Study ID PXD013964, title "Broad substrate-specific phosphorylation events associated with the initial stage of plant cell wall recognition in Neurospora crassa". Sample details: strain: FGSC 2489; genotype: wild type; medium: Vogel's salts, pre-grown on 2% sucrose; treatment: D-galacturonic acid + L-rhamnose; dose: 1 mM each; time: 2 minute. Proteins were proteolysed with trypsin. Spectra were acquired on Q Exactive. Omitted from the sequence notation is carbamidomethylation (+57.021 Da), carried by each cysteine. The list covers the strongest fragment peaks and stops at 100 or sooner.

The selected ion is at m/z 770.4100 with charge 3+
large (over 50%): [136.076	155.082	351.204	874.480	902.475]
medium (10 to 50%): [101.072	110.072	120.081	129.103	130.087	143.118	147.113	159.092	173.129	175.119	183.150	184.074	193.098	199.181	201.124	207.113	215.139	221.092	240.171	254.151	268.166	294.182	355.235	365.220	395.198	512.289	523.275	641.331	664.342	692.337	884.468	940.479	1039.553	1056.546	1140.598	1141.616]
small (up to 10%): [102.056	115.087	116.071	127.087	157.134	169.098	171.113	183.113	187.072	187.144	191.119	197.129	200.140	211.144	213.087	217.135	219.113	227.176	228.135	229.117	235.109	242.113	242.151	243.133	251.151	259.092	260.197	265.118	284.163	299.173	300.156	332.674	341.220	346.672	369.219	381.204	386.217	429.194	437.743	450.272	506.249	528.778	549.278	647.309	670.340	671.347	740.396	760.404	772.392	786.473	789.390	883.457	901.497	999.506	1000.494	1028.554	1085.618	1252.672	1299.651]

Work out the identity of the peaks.
a2 = 101.072 | imm E = 102.056 | imm F = 120.081 | y1-H2O = 129.103 | y1-NH3 = 130.087 | imm Y = 136.076 | y1 = 147.113 | y3^2 = 183.113 | LPG internal = 268.166 | y2 = 294.182 | GLE internal = 300.156 | b6^2 = 346.672 | y3 = 365.220 | b4 = 386.217 | b7^2 = 395.198 | y4 = 512.289 | b10^2 = 528.778 | b5 = 549.278 | y5 = 641.331 | a6 = 664.342 | b6 = 692.337 | b7 = 789.390 | a8 = 874.480 | y7 = 883.457 | b8-H2O = 884.468 | b8 = 902.475 | y8 = 940.479 | a10 = 1028.554 | y9 = 1039.553 | b10 = 1056.546 | y10 = 1140.598 | b12-H2O = 1252.672

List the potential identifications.
1) AGTRYE(+14.02)PLPGLTVGLEEFAFK (0.85)

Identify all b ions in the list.
b4, b5, b6, b7, b8 and b10.

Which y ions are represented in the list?
y1, y2, y3, y4, y5, y7, y8, y9 and y10.

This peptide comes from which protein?
Cytochrome b-c1 complex subunit 2, mitochondrial (ucr-1, O60044), residues 67 to 87.

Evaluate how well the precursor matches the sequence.
That is an error of -0.9 ppm, since the calculated m/z is 770.4107.